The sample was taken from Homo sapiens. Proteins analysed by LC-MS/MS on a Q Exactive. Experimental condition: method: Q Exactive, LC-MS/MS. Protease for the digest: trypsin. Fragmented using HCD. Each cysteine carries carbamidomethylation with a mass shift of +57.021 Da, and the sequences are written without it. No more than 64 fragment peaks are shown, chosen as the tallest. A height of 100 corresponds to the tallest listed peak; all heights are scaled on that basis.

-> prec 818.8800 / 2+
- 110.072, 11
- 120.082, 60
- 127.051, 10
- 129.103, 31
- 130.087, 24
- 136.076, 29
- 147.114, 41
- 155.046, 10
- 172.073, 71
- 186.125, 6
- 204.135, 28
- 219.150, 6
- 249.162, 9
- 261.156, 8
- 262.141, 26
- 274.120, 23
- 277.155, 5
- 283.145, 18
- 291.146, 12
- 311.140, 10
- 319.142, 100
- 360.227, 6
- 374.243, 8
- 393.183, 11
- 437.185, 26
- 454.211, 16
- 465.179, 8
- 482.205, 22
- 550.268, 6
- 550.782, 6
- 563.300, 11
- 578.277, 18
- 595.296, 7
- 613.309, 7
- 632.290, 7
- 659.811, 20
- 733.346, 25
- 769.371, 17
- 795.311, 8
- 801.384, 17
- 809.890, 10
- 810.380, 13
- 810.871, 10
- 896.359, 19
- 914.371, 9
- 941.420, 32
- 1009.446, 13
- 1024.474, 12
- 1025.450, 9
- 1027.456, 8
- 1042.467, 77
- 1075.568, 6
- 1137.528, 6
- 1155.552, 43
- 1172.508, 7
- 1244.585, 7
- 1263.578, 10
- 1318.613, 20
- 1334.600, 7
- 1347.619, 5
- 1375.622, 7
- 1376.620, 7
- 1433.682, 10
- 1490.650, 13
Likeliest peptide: GNFYITGDRGYMDK
P(correct): 0.99
Modified residues: none; Formula: C72H105N19O23S; Mass error: +6.3 ppm; Share of listed intensity explained: 71%; Bond coverage: 9 of 13; Source protein: Acyl-coenzyme A synthetase ACSM3, mitochondrial (ACSM3, Q53FZ2); Order taken from the database: G1-N2, G7-D8, R9-Y11
Fragment annotation:
- 110.072, 11 unknown
- 120.082, 60 imm. F
- 127.051, 10 unknown
- 129.103, 31 y1-H2O
- 130.087, 24 y1-NH3
- 136.076, 29 imm. Y
- 147.114, 41 y1
- 155.046, 10 b2-NH3
- 172.073, 71 b2
- 186.125, 6 unknown
- 204.135, 28 unknown
- 219.150, 6 unknown
- 249.162, 9 internal YI-CO
- 261.156, 8 unknown
- 262.141, 26 y2
- 274.120, 23 unknown
- 277.155, 5 internal YI
- 283.145, 18 internal FY-CO
- 291.146, 12 a3
- 311.140, 10 internal FY
- 319.142, 100 b3
- 360.227, 6 unknown
- 374.243, 8 unknown
- 393.183, 11 y3
- 437.185, 26 unknown
- 454.211, 16 a4
- 465.179, 8 b4-NH3
- 482.205, 22 b4
- 550.268, 6 unknown
- 550.782, 6 unknown
- 563.300, 11 unknown
- 578.277, 18 y10^2
- 595.296, 7 b5
- 613.309, 7 unknown
- 632.290, 7 unknown
- 659.811, 20 y11^2
- 733.346, 25 y12^2
- 769.371, 17 y6
- 795.311, 8 unknown
- 801.384, 17 unknown
- 809.890, 10 unknown
- 810.380, 13 unknown
- 810.871, 10 unknown
- 896.359, 19 unknown
- 914.371, 9 unknown
- 941.420, 32 y8
- 1009.446, 13 unknown
- 1024.474, 12 unknown
- 1025.450, 9 y9-NH3
- 1027.456, 8 unknown
- 1042.467, 77 y9
- 1075.568, 6 unknown
- 1137.528, 6 unknown
- 1155.552, 43 y10
- 1172.508, 7 unknown
- 1244.585, 7 b11
- 1263.578, 10 unknown
- 1318.613, 20 y11
- 1334.600, 7 unknown
- 1347.619, 5 a12
- 1375.622, 7 b12
- 1376.620, 7 b12 M+1
- 1433.682, 10 unknown
- 1490.650, 13 b13